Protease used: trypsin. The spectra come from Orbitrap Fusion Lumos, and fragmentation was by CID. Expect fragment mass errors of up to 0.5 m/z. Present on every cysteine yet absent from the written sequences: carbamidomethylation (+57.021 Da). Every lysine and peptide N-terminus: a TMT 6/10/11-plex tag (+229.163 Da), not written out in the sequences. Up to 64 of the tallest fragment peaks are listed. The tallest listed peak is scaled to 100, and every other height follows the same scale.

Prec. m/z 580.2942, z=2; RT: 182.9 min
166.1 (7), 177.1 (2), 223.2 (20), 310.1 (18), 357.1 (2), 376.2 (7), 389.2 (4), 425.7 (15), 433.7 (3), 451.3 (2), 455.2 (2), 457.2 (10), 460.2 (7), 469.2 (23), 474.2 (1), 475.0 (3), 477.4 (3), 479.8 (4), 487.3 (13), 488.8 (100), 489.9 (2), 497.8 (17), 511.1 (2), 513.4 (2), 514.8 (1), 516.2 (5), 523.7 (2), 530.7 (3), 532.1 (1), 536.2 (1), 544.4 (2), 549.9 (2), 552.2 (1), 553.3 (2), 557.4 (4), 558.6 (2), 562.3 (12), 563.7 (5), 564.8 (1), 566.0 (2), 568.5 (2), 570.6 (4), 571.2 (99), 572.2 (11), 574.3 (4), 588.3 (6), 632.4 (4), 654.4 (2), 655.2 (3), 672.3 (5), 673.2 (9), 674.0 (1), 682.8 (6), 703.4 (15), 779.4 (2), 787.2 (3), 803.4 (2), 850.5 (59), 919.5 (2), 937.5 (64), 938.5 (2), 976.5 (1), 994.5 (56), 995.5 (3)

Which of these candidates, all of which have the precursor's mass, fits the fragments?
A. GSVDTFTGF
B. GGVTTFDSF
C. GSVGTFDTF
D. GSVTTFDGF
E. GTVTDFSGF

The answer is E, GTVTDFSGF.

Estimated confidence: firm
Marked peaks: {"571.2": "precursor-H2O++", "937.5": "b7", "850.5": "b6", "994.5": "b8", "469.2": "b3-H2O", "223.2": "y2", "310.1": "y3", "703.4": "b5", "487.3": "b3", "457.2": "y4", "673.2": "y6", "166.1": "y1", "588.3": "b4", "995.5": "b8 isotope", "655.2": "y6-H2O", "919.5": "b7-H2O", "938.5": "b7 isotope", "976.5": "b8-H2O", "674.0": "y6 isotope"}